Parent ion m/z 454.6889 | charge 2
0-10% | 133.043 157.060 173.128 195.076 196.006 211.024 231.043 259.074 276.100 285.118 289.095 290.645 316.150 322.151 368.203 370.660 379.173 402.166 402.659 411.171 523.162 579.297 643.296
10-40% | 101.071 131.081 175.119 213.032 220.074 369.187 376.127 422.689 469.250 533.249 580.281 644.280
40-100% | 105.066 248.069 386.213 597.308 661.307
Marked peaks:
| m/z | ion |
|---|---|
| 175.119 | y1 +R |
| 386.213 | y3 +PN |
| 533.249 | y4 +M[+15.9949] |
| 661.307 | y5 +Q |
| 411.171 | y6²⁺ +C[+57.0215] |
| 248.069 | b2 +SC[+57.0215] |
| 376.127 | b3 +Q |
| 523.162 | b4 +M[+15.9949] |
| 368.203 | y3-H2O |
| 369.187 | y3-NH3 |
| 469.250 | y4-CH4SO |
| 597.308 | y5-CH4SO |
| 644.280 | y5-NH3 |
| 379.173 | y6-CH4SO²⁺ |
| 402.659 | y6-NH3²⁺ |
| 220.074 | a2 |
| 422.689 | prec-CH4SO²⁺ |
| 276.100 | internal-QM[+15.9949] |
| 289.095 | internal-C[+57.0215]Q |
| 101.071 | imm. Q |
| 133.043 | imm. C(cam) |
Candidate: SC[+57.0215]QM[+15.9949]PNR
Confidence: 0.99
Mods: carbamidomethylation on C2 and oxidation on M4
Molecular formula: C33H57N13O13S2
Monoisotopic mass: 907.3640 Da
Matched intensity: 71%
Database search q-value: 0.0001
Observed mass: 907.363 Da
Stretches of unproven order: P5-N6

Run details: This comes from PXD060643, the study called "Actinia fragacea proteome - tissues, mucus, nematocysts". Sample from Actinia fragacea. Protease used: trypsin. The mass spectrometer was Q Exactive HF.